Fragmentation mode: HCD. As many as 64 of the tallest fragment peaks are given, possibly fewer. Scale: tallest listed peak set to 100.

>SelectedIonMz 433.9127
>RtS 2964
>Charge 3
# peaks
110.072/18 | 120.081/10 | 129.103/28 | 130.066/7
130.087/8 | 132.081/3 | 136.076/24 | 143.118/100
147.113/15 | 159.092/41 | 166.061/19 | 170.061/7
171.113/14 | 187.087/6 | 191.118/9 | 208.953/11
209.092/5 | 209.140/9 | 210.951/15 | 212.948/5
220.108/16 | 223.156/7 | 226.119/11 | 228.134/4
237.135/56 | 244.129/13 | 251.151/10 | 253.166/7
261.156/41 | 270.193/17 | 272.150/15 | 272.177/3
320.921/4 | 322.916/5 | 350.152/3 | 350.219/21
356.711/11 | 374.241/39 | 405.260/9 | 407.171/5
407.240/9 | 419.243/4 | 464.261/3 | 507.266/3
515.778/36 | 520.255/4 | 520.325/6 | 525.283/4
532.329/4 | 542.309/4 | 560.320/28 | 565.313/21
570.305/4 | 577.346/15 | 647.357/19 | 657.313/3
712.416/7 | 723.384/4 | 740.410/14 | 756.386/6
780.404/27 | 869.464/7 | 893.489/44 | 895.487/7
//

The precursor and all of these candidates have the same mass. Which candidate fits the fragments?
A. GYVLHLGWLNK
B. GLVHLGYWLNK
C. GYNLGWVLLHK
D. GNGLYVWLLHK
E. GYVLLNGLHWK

GLVHLGYWLNK, candidate B. How many b and y ions does each candidate match? 6 for A, 14 for B, 1 for C, 1 for D and 1 for E.

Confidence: 99%
Peak assignments:
- 110.072: imm. H
- 129.103: y1-H2O
- 130.087: y1-NH3
- 136.076: imm. Y
- 143.118: a2
- 147.113: y1
- 159.092: imm. W
- 171.113: b2
- 209.140: int VH-CO
- 223.156: int HL-CO
- 228.134: int LN
- 237.135: int VH
- 244.129: y2-NH3
- 251.151: int HL
- 261.156: y2
- 272.150: y4-NH3(2+)
- 350.152: int YW
- 350.219: int LVH
- 374.241: y3
- 407.171: int GYW
- 407.240: b4
- 507.266: y8-NH3(2+)
- 515.778: y8(2+)
- 520.255: int LGYW
- 520.325: b5
- 542.309: y4-H2O
- 560.320: y4
- 565.313: y9(2+)
- 577.346: b6
- 712.416: a7
- 723.384: y5
- 740.410: b7
- 780.404: y6
- 893.489: y7